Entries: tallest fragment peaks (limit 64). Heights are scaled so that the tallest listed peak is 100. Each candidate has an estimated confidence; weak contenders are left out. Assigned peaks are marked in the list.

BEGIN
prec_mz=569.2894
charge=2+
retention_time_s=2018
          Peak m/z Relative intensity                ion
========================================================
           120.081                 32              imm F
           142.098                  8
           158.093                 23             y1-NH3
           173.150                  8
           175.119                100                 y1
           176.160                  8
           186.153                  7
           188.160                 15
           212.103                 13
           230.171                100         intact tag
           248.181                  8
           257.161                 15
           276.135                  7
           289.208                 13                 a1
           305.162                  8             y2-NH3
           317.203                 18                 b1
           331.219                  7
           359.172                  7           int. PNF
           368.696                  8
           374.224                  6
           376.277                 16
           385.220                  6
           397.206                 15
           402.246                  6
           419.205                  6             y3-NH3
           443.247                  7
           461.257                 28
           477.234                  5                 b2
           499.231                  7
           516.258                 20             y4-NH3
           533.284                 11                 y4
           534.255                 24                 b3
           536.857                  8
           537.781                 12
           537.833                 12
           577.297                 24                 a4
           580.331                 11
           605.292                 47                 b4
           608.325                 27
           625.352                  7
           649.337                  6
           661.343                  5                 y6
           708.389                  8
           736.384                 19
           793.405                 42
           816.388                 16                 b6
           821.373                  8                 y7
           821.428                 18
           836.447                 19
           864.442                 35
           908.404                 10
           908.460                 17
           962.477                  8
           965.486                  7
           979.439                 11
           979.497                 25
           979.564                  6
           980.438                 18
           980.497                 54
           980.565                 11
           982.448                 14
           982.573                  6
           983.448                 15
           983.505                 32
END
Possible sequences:
1. [TMT6plex]-SC[Carbamidomethyl]GAPNFR (high)
Mods: a TMT 6/10/11-plex tag on the N-terminus and carbamidomethylation on C2
Precursor error: +3.8 ppm
Protein's organism: Mus musculus
Precursor neutral mass: 1136.564 Da
Likely also present: [TMT6plex]-SGSFQGAVR, charge 2, m/z 569.32; its peaks: 374.224 (b2), 402.246 (y4), 461.257 (b3), 608.325 (b4), 736.384 (b5), 793.405 (b6), 821.428 (y8), 864.442 (b7)

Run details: Sample species: Mus musculus. Sample details: material: spinal cord, Triton X-100 insoluble fraction; extract: 0.5% Triton X-100 insoluble fraction. The peptides come from proteins digested with trypsin. Which instrument? Orbitrap Fusion Lumos.